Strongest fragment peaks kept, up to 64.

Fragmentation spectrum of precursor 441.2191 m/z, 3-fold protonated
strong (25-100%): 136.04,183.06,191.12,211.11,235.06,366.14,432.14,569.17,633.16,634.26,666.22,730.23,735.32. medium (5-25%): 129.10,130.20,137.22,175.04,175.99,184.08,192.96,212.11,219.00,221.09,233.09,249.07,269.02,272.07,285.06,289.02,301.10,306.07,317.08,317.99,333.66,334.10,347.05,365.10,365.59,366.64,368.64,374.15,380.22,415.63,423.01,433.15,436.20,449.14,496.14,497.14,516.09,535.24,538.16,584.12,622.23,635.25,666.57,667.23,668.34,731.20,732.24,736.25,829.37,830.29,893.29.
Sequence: AFPLYPHMM[Oxidation]AK [more likely than not] / AFPLYPHM[Oxidation]MAK [less likely]
Precursor neutral mass: 1320.635 Da
Assigned peaks (top candidate): 136.04: Imm-Y, 183.06: y3(2+), 191.12: a2, 219.00: b2, 317.08: y5(2+), 347.05: y3-H2O, 365.10: y3, 366.14: y6(2+), 496.14: y4, 633.16: y5, 730.23: y6, 731.20: y6 isotope, 893.29: y7

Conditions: The sample originates from Trichodesmium erythraeum IMS101. Conditions of this sample: strain: IMS101. The protease here was trypsin. Mass spectrometer used: Orbitrap Fusion. Fragment tolerance: 0.5 m/z.